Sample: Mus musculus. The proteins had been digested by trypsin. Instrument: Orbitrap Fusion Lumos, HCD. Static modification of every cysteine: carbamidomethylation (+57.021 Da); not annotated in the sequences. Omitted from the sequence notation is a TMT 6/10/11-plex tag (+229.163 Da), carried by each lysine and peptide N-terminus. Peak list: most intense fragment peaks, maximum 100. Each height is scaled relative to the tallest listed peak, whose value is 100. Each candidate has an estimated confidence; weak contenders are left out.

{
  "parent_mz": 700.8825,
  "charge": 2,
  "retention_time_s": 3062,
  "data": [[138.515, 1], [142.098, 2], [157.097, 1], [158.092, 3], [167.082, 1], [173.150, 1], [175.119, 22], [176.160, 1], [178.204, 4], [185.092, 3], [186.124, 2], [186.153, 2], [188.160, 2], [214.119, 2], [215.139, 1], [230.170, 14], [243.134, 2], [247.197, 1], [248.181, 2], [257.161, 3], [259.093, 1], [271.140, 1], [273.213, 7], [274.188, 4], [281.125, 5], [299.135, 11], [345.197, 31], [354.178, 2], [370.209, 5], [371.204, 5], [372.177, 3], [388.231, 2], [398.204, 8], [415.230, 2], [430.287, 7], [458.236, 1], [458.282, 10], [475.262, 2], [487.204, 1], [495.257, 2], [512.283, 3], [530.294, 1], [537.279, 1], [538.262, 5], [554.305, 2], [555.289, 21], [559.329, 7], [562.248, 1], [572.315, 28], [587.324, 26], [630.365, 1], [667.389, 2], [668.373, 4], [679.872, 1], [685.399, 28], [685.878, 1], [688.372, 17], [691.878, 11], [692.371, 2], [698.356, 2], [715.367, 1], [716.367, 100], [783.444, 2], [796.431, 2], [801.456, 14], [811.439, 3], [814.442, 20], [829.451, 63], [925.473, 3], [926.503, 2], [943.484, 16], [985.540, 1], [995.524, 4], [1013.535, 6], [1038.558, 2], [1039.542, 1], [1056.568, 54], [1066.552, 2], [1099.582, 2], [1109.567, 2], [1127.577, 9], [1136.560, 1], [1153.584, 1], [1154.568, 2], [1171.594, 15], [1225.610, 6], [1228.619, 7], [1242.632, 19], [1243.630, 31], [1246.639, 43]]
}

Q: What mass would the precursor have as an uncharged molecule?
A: Subtract 1.00728 from the m/z and multiply the result by 2: 1399.750 Da.

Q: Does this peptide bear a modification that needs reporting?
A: None to report.

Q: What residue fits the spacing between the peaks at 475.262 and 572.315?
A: The gap equals 97.053 and corresponds to proline (P), which has a residue mass of 97.053.

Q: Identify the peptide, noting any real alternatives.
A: DLEEIPSNVR
Certainty: 99%

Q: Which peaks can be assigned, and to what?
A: internal PS-28 (157.097) | y1-17 (158.092) | internal PS-18 (167.082) | y1 (175.119) | internal PS (185.092) | internal NV-28 (186.124) | internal NV (214.119) | internal LE-28 (215.139) | tag ion (230.170) | internal LE (243.134) | y2-17 (257.161) | internal EE (259.093) | y2 (274.188) | internal PSN-18 (281.125) | internal PSN (299.135) | b1 (345.197) | y3-17 (371.204) | internal LEE (372.177) | y3 (388.231) | internal PSNV (398.204) | a2 (430.287) | y4-17 (458.236) | b2 (458.282) | y4 (475.262) | y5-18 (554.305) | y5-17 (555.289) | a3 (559.329) | y5 (572.315) | b3 (587.324) | y6-18 (667.389) | y6-17 (668.373) | y6 (685.399) | a4 (688.372) | prec-18(2+) (691.878) | prec-17(2+) (692.371) | b4-18 (698.356) | b4 (716.367) | y7-18 (796.431) | a5 (801.456) | b5-18 (811.439) | y7 (814.442) | b5 (829.451) | y8-18 (925.473) | b6 (926.503) | y8 (943.484) | a7 (985.540) | b7-18 (995.524) | b7 (1013.535) | y9-18 (1038.558) | y9-17 (1039.542) | y9 (1056.568) | a8 (1099.582) | b8-18 (1109.567) | b8 (1127.577)

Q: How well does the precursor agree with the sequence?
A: Error -0.4 ppm vs. calculated m/z 700.8828.

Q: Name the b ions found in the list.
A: b1, b2, b3, b4, b5, b6, b7 and b8.